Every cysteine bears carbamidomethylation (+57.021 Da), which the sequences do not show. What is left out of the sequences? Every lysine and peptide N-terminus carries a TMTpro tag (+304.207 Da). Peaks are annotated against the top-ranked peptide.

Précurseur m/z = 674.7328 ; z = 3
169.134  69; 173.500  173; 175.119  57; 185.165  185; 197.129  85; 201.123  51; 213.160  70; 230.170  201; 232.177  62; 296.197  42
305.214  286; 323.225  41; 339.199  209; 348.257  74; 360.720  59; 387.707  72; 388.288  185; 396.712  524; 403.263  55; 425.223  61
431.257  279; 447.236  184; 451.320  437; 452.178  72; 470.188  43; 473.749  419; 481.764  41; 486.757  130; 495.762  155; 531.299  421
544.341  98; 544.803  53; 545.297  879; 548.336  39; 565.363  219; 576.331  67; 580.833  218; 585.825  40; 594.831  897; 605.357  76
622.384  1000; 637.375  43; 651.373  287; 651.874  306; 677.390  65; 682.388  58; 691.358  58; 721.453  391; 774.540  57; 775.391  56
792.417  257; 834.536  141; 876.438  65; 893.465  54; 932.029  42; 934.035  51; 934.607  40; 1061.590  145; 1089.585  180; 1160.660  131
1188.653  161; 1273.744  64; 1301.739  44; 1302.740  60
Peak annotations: 169.13 int. PV-28, 185.17 int. VL-28, 197.13 int. PV, 213.16 int. VL, 296.20 int. PVV, 305.21 whole tag, 339.20 b3^2, 387.71 b4-18^2, 396.71 b4^2, 447.24 b5^2, 451.32 y1, 486.76 b6-18^2, 495.76 b6^2, 545.30 b7^2, 548.34 y2-17, 565.36 y2, 585.83 b8-18^2, 594.83 b8^2, 605.36 y3-17, 622.38 y3, 651.37 b9^2, 651.87 b9^2+i, 677.39 b3, 721.45 y4, 775.39 b4-17, 792.42 b4, 834.54 y5, 876.44 b5-17, 893.47 b5, 1061.59 a7, 1089.59 b7, 1160.66 a8, 1188.65 b8, 1273.74 a9, 1301.74 b9, 1302.74 b9+i
Match: RTDDTPVVLVGNK, probability 0.99
Modifications: only the fixed ones
Formula: C76[13C]14H154N20[15N]4O27
Protein: small monomeric GTPase (Rit1, A6J699)
Residues: 123-135
Species: Rattus norvegicus
Residues the ladder does not order: R1-D3

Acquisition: Sample source (organism): Rattus norvegicus. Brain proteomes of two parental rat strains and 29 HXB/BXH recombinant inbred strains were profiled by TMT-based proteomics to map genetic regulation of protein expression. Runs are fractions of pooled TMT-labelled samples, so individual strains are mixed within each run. Sample details: material: whole brain. Protease: trypsin. Instrument used: Orbitrap Fusion. Fragmentation used: HCD.